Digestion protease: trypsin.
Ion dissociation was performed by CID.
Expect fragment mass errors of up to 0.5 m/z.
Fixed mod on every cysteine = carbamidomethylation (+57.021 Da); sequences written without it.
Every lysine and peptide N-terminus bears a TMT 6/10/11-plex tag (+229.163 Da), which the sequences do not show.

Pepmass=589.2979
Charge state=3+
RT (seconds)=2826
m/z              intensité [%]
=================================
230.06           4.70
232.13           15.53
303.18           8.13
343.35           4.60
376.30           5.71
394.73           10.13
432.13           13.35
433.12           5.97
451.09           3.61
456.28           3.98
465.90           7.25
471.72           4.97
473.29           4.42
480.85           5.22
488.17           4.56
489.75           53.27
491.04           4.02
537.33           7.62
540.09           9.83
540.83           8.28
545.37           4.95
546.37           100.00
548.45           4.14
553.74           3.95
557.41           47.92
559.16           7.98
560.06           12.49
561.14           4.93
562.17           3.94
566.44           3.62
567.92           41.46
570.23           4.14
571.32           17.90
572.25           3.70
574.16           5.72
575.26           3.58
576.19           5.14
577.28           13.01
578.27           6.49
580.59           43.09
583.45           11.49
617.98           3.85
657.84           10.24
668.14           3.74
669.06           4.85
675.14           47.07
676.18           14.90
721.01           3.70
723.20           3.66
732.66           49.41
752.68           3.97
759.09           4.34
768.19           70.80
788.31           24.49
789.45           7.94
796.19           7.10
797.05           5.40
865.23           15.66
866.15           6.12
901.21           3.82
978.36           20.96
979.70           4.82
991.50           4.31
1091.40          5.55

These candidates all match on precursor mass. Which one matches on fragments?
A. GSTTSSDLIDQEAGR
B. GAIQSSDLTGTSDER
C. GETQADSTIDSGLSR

Final answer: A, GSTTSSDLIDQEAGR.

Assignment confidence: almost certain
Peak labels:
b9++: 546.37
b13++: 768.19
b8++: 489.75
b12++: 732.66
y6: 675.14
y7: 788.31
b8: 978.36
b7: 865.23
y2: 232.13
y6 M+1: 676.18
y4: 432.13
y5: 560.06
p-H2O+++: 583.45
y7++: 394.73
y3: 303.18
y7 M+1: 789.45
b7 M+1: 866.15
b9: 1091.40
b4: 576.19
y5 M+1: 561.14
y8++: 451.09